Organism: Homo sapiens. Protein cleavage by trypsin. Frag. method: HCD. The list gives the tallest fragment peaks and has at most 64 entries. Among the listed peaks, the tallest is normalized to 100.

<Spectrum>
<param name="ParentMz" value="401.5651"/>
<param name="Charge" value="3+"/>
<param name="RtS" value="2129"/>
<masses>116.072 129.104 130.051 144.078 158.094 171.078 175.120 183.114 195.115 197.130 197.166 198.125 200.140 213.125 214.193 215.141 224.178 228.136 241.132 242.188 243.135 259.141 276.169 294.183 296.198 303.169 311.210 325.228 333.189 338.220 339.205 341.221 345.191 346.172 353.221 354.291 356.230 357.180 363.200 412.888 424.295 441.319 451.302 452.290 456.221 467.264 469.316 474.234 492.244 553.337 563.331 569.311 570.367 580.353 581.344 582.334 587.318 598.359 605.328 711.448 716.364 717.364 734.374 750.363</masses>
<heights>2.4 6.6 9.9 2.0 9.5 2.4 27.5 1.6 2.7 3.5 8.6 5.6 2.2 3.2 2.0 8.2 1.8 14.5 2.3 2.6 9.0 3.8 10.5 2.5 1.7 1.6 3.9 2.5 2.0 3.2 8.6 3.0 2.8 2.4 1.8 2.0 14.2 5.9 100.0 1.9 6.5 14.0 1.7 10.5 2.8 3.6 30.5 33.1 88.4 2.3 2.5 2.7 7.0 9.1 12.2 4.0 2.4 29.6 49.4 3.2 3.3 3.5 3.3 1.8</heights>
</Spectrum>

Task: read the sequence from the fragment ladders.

Neutral precursor mass: 1201.673 Da, from m/z 401.5651 at charge 3+.

y ladder, read from the C-terminal end, beginning with water plus a proton (19.018):
y1 175.120: +156.102 = R
y2 276.169: +101.049 = T
y3 363.200: +87.031 = S
y4 492.244: +129.044 = E
y5 605.328: +113.084 = L/I
y6 734.374: +129.046 = E
Remaining mass between the last y ion and MH+: 468.31 = a stretch of undetermined residues

b ladder as read from the N-terminus, with a proton (1.007) as the base:
b2 242.188: +241.181 = tentatively K + L/I, order unknown
b3 356.230: +114.042 = N
b4 469.316: +113.086 = L/I
b5 598.359: +129.043 = E
b6 711.448: +113.089 = L/I

Partial sequence: <241.181>NLELESTR. Read L as L or I.

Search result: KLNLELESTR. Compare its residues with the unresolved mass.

KL accounts for the 241.181 gap (calc. 241.179).
Its calculated mass is 1201.667 Da, and the precursor gives 1201.673.

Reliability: secure, 99%
Assigned peaks: y1-NH3 at 158.094, y1 at 175.120, internal LN-CO at 200.140, a2 at 214.193, internal LE-CO at 215.141, b2-H2O at 224.178, internal LN at 228.136, b2 at 242.188, internal LE at 243.135, y2-NH3 at 259.141, y2 at 276.169, y5(2+) at 303.169, b3-H2O at 338.220, b3-NH3 at 339.205, internal LNL at 341.221, y3-H2O at 345.191, y3-NH3 at 346.172, b3 at 356.230, internal NLE at 357.180, y3 at 363.200, a4 at 441.319, b4-H2O at 451.302, b4-NH3 at 452.290, b4 at 469.316, y4-H2O at 474.234, y4 at 492.244, a5 at 570.367, b5-H2O at 580.353, y5-H2O at 587.318, b5 at 598.359, y5 at 605.328, b6 at 711.448, y6-H2O at 716.364, y6 at 734.374